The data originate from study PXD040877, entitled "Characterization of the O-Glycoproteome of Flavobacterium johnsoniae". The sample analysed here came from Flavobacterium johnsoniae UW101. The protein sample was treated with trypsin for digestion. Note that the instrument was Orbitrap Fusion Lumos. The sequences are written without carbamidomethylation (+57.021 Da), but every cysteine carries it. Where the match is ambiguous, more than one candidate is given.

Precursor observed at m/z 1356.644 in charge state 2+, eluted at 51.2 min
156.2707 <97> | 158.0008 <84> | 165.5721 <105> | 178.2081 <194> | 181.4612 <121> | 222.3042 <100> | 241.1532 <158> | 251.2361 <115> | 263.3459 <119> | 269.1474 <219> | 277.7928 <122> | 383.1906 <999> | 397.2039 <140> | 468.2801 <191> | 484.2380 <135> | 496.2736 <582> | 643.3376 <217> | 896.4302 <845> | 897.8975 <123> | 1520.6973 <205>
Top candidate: [+26.0157]-ELNIFCEIFPYNHIPSDLSSYK
P(correct): 40%
Close rivals: something unlisted 60%
Observed mass: 2711.273 Da
What each peak is:
241.15,a2
269.15,b2
383.19,b3
397.20,y3
468.28,a4
484.24,y4
496.27,b4
643.34,b5
896.43,y8